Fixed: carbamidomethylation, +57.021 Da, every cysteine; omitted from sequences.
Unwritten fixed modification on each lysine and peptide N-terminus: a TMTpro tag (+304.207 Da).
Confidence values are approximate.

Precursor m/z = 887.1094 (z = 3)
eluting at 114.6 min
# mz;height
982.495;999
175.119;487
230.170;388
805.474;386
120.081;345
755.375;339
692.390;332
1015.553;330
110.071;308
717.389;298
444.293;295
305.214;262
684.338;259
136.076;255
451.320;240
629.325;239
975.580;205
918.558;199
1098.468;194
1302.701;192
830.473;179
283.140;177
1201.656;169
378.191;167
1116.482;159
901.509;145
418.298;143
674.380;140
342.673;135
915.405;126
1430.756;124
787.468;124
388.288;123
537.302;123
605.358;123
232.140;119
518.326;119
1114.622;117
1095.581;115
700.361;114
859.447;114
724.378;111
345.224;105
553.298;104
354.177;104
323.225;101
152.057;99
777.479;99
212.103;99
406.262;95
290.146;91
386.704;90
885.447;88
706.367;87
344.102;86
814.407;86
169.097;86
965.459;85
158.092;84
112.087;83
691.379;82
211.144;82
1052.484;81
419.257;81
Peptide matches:
- TMM[+15.9949]ACGGSIQTSVNALSADVLGR (prob. 0.65)
- TM[+15.9949]MACGGSIQTSVNALSADVLGR (prob. 0.30)
The peaks do not settle the modification site.
Source protein: T-complex protein 1 subunit eta (CCT7, Q99832)
Protein positions: 322-344
Taxon: Homo sapiens
Assignments (first sequence):
112.087 → imm(R-NH3)
158.092 → y1-NH3
175.119 → y1
232.140 → y2
305.214 → tag ion
345.224 → y3
406.262 → b1
444.293 → y4
537.302 → b2
684.338 → b3
691.379 → b4-CH4SO
700.361 → y7-NH3
717.389 → y7
755.375 → b4
830.473 → y8
901.509 → y9
915.405 → b5
1015.553 → y10
1052.484 → b8-CH4SO
1098.468 → b8-H2O
1114.622 → y11
1116.482 → b8
1201.656 → y12
1302.701 → y13
1430.756 → y14
Likely interfering peptide: NVSSILGFDSNQLPANAPIEDR (3+), giving y2 290.146, b2 518.326, b3 605.358, y5 629.325, b4 692.390, b5 805.474, y7 814.407, y8 885.447, b6 918.558, b7 975.580, y9 982.495, y10 1095.581

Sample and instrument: The sample originates from Homo sapiens. Digestion of the proteins employed trypsin. MS instrument: Orbitrap Exploris 480 | fragmentation: HCD.